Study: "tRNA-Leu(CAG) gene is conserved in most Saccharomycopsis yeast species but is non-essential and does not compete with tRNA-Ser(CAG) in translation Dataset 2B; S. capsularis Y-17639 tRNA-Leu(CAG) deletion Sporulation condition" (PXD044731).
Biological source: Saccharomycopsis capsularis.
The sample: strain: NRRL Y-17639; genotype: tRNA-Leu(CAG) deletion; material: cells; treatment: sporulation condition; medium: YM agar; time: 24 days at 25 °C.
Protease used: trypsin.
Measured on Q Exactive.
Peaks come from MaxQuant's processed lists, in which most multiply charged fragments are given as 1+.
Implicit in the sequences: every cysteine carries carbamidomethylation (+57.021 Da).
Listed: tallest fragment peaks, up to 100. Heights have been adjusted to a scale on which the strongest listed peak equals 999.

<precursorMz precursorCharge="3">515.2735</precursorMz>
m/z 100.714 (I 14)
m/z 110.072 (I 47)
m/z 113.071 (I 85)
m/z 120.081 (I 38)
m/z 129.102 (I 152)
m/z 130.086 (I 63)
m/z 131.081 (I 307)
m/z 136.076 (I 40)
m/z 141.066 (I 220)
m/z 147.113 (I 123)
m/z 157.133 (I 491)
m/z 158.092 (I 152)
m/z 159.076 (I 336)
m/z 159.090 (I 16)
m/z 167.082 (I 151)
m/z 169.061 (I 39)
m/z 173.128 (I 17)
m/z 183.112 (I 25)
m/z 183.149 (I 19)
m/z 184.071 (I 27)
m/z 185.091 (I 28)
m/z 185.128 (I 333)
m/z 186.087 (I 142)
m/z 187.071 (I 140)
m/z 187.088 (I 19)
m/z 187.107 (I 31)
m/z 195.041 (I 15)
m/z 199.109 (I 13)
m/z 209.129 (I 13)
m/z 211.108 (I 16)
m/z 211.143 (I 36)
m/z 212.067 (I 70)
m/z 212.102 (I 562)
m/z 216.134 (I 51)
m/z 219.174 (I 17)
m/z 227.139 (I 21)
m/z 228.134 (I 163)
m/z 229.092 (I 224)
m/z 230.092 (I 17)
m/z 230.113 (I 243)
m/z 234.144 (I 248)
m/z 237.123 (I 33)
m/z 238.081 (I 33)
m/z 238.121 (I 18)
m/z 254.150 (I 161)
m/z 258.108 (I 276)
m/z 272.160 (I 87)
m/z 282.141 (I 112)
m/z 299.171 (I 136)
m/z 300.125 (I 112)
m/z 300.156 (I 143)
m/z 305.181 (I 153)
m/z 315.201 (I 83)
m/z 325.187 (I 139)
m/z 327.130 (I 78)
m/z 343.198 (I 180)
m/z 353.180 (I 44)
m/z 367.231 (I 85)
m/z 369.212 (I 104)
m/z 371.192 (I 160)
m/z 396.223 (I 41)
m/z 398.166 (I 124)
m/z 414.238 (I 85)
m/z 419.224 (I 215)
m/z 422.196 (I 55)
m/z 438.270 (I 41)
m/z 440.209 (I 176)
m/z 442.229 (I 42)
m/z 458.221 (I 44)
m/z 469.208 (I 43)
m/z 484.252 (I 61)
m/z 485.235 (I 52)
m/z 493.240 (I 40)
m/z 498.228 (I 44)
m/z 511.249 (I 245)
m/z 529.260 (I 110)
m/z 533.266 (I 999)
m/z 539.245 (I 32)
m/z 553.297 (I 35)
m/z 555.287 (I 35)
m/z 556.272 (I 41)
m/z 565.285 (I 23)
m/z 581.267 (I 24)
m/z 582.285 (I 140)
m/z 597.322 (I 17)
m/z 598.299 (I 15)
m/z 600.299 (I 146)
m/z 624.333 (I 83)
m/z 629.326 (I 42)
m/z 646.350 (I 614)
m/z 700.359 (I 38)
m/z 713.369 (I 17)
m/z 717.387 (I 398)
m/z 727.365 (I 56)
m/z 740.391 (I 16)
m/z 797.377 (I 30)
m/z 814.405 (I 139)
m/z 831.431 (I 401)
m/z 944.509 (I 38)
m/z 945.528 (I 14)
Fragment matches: 147.113 y1 +K, 234.144 y2 +S, 305.181 y3 +A, 419.224 y4 +N, 533.266 y5 +N, 646.350 y6 +I, 717.387 y7 +A, 831.431 y8 +N, 944.509 y9 +L, 159.076 b2 +AS, 230.113 b3 +A, 343.198 b4 +L, 414.238 b5 +A, 529.260 b6 +D, 600.299 b7 +A, 129.102 y1-H2O, 130.086 y1-NH3, 216.134 y2-H2O, 629.326 y6-NH3, 700.359 y7-NH3, 814.405 y8-NH3, 141.066 b2-H2O, 212.102 b3-H2O, 325.187 b4-H2O, 396.223 b5-H2O, 511.249 b6-H2O, 582.285 b7-H2O, 131.081 a2, 315.201 a4, 157.133 int(AL-CO), 158.092 int(NA-CO), 185.128 int(AL), 186.087 int(NA), 187.071 int(AD), 228.134 int(LN), 229.092 int(NN), 254.150 int(SAL-H2O), 258.108 int(ADA), 272.160 int(SAL), 299.171 int(ALN), 300.156 int(LAD), 371.192 int(ALAD)
Rank 1: ASALADALNAINNASK
Match confidence: very high
Elemental formula: C64H110N20O24
Monoisotopic mass: 1542.8002 Da
Precursor mass error: -1.0 ppm
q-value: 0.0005
Measured neutral mass: 1542.799 Da